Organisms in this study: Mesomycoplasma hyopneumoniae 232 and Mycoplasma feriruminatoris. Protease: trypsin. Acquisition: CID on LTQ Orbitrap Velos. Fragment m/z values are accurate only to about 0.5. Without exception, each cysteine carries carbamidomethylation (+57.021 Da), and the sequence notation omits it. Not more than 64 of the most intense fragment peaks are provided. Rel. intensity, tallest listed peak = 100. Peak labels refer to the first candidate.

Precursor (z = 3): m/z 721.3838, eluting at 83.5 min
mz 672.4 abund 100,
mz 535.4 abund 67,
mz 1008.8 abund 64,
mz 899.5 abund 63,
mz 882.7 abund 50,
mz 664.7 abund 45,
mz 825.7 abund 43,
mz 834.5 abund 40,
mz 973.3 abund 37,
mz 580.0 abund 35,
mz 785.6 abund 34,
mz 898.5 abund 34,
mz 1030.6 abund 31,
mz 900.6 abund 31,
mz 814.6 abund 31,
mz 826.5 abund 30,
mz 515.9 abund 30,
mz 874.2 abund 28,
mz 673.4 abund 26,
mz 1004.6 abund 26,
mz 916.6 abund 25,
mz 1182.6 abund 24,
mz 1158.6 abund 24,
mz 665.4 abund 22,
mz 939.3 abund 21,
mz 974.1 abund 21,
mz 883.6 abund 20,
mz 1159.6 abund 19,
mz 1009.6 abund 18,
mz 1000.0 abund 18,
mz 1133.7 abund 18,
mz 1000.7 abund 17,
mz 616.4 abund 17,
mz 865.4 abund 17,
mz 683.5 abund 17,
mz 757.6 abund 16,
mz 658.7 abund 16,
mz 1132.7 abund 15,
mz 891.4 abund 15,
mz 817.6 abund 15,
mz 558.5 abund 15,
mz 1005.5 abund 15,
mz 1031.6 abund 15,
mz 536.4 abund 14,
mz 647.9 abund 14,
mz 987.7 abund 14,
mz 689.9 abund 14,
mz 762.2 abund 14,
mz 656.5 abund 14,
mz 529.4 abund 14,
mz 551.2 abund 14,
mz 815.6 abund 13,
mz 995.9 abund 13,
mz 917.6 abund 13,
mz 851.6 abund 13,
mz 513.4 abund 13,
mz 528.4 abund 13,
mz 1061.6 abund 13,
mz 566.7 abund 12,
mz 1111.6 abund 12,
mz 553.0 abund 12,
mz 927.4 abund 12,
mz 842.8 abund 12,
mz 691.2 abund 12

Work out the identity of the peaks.
y5 = 535.4, y6 +H = 672.4, y7 +L = 785.6, y8 +N = 899.5, y9 +M = 1030.6, y9++ = 515.9, y11 +GA = 1158.6, y11++ = 580.0, y16++ = 825.7, y17++ +N = 882.7, y18++ +L = 939.3, b8 = 834.5, b9 +G = 891.4, b10 +L = 1004.6, b11 +G = 1061.6, b12 +A = 1132.7, b16++ = 814.6, b18++ +GF = 916.6, b19++ +L = 973.3, b20++ +A = 1008.8, y19+++ or y13++ = 664.7, y5 isotope = 536.4, y6 isotope = 673.4, y8 isotope = 900.6, b10 isotope = 1005.5, y9 isotope = 1031.6, y11 isotope = 1159.6

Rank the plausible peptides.
GNNLNHAIGLGAMNLHGFLAK (prob. 0.99)

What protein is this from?
Ribonucleoside-diphosphate reductase (nrdE, Q601P3, Mesomycoplasma hyopneumoniae), residues 462 to 482.

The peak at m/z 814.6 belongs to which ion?
The peak at m/z 814.6 comes from b16++, that is, the first 16 residues (GNNLNHAIGLGAMNLH), charge 2+.